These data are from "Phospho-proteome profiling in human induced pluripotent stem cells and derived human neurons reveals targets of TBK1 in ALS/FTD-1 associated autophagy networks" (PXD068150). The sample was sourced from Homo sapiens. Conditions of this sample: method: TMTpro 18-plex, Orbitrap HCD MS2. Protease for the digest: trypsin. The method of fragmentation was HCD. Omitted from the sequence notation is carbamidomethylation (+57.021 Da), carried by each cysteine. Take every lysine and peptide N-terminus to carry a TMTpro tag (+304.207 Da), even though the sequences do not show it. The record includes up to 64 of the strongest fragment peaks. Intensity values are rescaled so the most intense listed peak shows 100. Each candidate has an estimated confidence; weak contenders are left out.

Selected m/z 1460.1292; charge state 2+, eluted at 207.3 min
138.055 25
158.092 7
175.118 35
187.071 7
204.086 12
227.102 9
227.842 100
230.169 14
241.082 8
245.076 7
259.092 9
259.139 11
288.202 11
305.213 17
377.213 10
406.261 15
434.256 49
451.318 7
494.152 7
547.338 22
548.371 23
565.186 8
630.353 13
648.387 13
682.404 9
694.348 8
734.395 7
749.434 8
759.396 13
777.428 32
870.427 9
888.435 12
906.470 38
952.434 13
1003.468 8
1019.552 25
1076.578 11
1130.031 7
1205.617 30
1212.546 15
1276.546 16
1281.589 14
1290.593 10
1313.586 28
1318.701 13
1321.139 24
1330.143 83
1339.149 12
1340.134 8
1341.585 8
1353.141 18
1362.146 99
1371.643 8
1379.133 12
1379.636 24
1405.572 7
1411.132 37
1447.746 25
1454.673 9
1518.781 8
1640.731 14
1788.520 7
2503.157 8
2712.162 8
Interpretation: ELTEELGELEAS[Phospho]S[Phospho]DEEAM[Oxidation]VTTR (near certain, 99%)
Elemental formula: C107[13C]7H190N26[15N]2O54P2S
Calculated monoisotopic mass: 2918.2354 Da
Cleavages seen: 15 of 21
Protein: Isoform 5 of Ankyrin-2 (ANK2, Q01484-7)
Order not fixed by the main ion series: S12-D14, A17-V19
Matched peaks: 175.12 y1, 377.21 y3, 694.35 y6, 952.43 y8, 434.26 b1, 547.34 b2, 648.39 b3, 777.43 b4, 906.47 b5, 1019.55 b6, 1076.58 b7, 1205.62 b8, 1318.70 b9, 1447.75 b10, 1518.78 b11, 158.09 y1-NH3, 259.14 y2-NH3, 630.35 y6-CH4SO, 759.40 y7-CH4SO, 888.44 y8-CH4SO, 1003.47 y9-CH4SO, 406.26 a1, 749.43 a4, 1411.13 prec-H3PO4++, 305.21 whole tag